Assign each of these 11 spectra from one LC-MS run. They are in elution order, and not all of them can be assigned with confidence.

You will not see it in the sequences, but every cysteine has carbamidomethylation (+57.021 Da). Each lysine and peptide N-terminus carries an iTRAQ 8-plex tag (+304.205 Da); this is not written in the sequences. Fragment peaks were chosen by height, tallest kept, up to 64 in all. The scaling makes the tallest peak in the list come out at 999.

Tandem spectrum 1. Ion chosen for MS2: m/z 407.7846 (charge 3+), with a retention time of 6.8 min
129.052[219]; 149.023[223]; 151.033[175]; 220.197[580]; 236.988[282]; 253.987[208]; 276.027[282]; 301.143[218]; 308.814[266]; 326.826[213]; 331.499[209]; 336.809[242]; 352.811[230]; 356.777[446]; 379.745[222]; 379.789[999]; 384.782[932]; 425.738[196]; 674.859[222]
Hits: no confident match

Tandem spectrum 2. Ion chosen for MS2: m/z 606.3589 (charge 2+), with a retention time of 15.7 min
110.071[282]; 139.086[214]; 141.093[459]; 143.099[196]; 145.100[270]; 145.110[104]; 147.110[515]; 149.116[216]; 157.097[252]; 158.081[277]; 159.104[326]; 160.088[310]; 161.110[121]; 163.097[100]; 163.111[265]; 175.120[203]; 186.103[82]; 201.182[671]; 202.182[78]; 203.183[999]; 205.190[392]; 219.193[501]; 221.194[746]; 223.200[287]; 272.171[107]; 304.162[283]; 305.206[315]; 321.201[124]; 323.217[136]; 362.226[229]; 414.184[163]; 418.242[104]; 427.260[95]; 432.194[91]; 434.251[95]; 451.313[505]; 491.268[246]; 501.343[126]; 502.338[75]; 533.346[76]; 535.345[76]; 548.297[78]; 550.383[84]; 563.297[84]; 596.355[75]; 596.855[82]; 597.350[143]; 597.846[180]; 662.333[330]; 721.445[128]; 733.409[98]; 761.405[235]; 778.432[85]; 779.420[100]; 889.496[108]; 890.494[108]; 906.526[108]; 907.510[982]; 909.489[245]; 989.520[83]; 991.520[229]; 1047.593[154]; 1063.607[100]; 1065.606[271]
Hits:
1. GEGGGVK, 0.55
2. something else, 0.45
Peak identities:
- 362.226: b1
- 451.313: y1
- 491.268: b2
- 533.346: y2-NH3
- 548.297: b3
- 550.383: y2
- 597.350: p-H2O^2
- 597.846: p-NH3^2
- 662.333: b5
- 721.445: y5
- 733.409: a6
- 761.405: b6

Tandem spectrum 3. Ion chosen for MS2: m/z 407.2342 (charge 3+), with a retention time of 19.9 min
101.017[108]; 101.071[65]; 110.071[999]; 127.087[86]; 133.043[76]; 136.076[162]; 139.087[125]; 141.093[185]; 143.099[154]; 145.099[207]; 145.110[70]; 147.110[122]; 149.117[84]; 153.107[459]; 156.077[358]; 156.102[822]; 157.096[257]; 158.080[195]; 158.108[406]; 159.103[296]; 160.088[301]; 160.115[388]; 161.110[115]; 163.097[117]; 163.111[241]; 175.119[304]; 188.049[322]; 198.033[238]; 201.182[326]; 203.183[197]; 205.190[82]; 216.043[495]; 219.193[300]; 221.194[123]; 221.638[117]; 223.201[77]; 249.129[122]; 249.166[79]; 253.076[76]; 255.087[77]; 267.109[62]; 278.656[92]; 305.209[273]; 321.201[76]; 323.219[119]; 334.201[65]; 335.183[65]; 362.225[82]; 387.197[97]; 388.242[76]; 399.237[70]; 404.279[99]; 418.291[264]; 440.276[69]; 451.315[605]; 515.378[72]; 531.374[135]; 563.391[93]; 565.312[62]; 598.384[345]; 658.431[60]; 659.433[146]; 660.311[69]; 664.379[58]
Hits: not identified

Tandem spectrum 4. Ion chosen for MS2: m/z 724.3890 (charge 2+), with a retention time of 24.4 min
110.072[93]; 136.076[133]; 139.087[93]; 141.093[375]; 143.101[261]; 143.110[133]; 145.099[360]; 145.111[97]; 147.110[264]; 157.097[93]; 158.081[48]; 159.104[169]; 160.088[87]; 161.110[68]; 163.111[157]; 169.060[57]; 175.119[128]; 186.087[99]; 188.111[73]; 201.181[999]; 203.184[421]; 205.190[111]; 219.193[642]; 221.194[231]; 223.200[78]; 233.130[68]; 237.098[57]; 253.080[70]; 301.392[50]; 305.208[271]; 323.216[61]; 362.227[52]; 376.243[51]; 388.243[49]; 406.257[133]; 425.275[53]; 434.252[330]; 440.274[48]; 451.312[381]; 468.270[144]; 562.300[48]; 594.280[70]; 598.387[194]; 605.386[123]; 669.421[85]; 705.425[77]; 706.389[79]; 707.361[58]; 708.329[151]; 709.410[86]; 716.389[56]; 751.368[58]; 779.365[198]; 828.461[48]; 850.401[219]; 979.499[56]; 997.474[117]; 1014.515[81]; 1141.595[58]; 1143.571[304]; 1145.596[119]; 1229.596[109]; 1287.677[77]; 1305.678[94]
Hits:
1. ECNAAFK, 0.90
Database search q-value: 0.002; Species: Penaeus vannamei
Peak identities:
- 362.227: y4-NH3^2
- 406.257: a1
- 434.252: b1
- 451.312: y1
- 594.280: b2
- 598.387: y2
- 669.421: y3
- 708.329: b3
- 751.368: a4
- 779.365: b4
- 850.401: b5
- 997.474: b6
- 1014.515: y6

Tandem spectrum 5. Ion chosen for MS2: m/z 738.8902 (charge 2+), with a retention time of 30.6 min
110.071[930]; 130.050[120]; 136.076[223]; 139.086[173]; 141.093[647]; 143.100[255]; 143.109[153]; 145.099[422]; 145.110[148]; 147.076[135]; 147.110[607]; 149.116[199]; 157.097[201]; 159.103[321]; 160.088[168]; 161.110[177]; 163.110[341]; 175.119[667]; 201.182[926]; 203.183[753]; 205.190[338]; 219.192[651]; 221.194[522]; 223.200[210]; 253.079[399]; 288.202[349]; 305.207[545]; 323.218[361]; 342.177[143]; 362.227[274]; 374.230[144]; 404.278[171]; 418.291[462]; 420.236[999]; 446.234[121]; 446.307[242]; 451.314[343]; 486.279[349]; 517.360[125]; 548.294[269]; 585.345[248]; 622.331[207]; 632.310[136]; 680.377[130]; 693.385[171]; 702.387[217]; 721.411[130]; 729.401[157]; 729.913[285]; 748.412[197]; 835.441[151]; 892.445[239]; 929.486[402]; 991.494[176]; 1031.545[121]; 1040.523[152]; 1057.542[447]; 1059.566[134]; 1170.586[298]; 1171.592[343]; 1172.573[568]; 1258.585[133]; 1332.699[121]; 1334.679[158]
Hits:
1. DQPTVWSPSR, 0.75
2. something else, 0.25
Peak identities:
- 175.119: y1
- 342.177: y3-NH3
- 420.236: b1
- 446.234: y4
- 548.294: b2
- 632.310: y5
- 929.486: y8
- 1031.545: b6
- 1040.523: y9-NH3
- 1057.542: y9

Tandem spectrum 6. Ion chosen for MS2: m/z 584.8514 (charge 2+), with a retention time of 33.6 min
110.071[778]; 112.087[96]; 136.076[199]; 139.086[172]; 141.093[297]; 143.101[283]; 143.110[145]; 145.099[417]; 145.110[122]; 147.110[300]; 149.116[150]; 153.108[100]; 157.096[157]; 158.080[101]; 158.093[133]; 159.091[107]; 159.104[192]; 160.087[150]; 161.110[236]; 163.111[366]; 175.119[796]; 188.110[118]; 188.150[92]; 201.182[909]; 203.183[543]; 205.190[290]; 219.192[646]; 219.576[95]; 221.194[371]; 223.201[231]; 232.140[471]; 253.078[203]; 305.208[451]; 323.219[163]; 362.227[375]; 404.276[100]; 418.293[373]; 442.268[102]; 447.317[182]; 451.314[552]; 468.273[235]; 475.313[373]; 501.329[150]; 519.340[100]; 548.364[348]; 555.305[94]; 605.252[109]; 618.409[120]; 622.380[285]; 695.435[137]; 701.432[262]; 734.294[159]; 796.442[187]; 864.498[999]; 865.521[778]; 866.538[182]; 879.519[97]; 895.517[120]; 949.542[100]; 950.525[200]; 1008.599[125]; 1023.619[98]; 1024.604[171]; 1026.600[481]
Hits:
1. YSLQVVR, 0.65
2. something else, 0.35
Peak identities:
- 112.087: R-NH3 immonium
- 136.076: Y immonium
- 158.093: y1-NH3
- 175.119: y1
- 468.273: b1
- 555.305: b2
- 701.432: y6
- 796.442: b4
- 895.517: b5

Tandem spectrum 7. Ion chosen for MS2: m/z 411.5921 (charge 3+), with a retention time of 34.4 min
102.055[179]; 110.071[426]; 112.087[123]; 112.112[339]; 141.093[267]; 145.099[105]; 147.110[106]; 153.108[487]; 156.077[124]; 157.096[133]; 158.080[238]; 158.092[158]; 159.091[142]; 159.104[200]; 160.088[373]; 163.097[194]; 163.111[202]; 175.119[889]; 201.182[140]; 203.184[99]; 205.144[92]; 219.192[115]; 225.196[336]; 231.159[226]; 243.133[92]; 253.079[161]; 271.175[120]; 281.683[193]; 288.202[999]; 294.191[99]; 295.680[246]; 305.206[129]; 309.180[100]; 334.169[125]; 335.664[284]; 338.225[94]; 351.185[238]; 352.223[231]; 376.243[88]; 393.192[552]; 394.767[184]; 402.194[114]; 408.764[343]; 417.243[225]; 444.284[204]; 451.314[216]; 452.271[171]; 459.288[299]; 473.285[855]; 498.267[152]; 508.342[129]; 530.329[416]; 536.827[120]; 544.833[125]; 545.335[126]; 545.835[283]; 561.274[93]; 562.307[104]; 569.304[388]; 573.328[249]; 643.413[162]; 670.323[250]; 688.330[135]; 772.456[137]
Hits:
1. REILELR, 0.90
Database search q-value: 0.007
Peak identities:
- 102.055: E immonium
- 112.087: R-NH3 immonium
- 158.092: y1-NH3
- 175.119: y1
- 231.159: b1^2
- 271.175: y2-NH3
- 288.202: y2
- 295.680: b2^2
- 352.223: b3^2
- 408.764: b4^2
- 417.243: y3
- 473.285: b5^2
- 530.329: y4
- 573.328: b2-NH3
- 643.413: y5
- 772.456: y6

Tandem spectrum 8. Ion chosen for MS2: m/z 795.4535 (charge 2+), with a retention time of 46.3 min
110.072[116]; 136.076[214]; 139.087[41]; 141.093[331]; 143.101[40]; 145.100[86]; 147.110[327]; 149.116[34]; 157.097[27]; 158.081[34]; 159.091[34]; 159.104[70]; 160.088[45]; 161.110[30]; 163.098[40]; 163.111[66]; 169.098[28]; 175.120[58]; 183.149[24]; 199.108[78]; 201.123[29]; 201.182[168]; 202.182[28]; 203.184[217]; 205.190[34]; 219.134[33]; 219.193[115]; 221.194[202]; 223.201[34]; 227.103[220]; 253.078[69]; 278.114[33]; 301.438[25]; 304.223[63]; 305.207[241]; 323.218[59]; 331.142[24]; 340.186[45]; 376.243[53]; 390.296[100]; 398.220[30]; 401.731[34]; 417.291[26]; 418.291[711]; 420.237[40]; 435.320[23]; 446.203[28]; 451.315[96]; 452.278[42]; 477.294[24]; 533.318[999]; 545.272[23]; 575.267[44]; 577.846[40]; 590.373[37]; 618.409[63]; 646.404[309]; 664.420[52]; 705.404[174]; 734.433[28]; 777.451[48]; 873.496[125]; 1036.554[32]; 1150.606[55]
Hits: no peptide assigned

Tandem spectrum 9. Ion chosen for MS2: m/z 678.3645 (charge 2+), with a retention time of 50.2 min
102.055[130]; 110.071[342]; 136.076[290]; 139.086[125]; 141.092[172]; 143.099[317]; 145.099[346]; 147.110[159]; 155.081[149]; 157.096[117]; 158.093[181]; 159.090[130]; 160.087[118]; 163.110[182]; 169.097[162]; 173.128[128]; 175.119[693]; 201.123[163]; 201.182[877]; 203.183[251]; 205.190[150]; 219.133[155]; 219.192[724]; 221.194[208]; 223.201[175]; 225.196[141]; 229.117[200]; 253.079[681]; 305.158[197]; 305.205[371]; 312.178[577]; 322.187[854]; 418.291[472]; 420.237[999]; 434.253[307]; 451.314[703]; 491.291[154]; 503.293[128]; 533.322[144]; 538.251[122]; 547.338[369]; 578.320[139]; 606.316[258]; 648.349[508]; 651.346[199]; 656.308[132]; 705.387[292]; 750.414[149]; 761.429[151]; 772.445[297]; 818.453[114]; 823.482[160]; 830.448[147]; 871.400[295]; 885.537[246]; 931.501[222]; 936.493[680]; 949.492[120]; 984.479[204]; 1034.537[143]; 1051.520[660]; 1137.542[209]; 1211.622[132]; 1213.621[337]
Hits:
1. DWVLSEFR, 0.60
2. something else, 0.40
Peak identities:
- 102.055: E immonium
- 158.093: y1-NH3
- 159.090: W immonium
- 175.119: y1
- 305.158: y2-NH3
- 322.187: y2
- 420.237: b1
- 578.320: a2
- 606.316: b2
- 651.346: y5
- 705.387: b3
- 750.414: y6
- 936.493: y7
- 1034.537: b6

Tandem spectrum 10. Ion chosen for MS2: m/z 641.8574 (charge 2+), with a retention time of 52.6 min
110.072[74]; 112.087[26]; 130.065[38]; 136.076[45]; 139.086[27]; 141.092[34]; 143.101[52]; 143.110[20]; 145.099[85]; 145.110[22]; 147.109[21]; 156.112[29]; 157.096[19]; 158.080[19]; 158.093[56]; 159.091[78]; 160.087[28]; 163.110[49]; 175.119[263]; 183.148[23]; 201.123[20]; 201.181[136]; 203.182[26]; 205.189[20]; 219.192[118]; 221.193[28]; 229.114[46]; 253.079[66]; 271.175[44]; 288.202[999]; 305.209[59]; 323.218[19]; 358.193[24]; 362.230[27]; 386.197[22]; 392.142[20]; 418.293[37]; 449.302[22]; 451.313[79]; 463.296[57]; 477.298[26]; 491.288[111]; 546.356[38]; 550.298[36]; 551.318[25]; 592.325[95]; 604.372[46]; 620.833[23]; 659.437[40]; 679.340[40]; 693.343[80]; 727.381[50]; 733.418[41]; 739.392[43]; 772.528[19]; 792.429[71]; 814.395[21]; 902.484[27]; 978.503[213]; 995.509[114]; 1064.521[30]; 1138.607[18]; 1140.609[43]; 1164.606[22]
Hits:
1. WIEFDIR, 0.50
2. something else, 0.50
Peak identities:
- 112.087: R-NH3 immonium
- 158.093: y1-NH3
- 159.091: W immonium
- 175.119: y1
- 271.175: y2-NH3
- 288.202: y2
- 305.209: intact tag
- 386.197: y3-NH3
- 392.142: int. EFD
- 463.296: a1
- 491.288: b1
- 550.298: y4
- 604.372: b2
- 679.340: y5
- 733.418: b3
- 792.429: y6
- 995.509: b5

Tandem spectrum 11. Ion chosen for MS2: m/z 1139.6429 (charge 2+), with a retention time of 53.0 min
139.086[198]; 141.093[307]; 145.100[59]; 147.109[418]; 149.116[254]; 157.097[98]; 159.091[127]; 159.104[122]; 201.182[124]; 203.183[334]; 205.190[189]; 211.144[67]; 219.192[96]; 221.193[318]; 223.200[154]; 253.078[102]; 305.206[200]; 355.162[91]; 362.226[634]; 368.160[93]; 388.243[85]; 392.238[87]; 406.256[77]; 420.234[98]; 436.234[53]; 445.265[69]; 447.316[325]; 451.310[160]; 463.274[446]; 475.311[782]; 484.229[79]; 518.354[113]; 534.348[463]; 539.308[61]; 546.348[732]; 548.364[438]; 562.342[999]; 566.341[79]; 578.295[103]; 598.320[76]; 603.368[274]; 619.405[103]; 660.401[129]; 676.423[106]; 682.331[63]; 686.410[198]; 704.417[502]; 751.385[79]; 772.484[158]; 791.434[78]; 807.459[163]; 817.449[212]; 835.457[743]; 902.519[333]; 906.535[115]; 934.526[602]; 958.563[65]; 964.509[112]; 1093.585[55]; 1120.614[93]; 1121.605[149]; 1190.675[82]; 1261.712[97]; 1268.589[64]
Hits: unassigned

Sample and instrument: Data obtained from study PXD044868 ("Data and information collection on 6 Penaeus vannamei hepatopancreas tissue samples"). Sample species: Penaeus vannamei. Sample details: material: hepatopancreas; treatment: white spot syndrome virus infection; time: 12 h post infection. For digestion, trypsin was used. The instrument in this experiment was Q Exactive HF.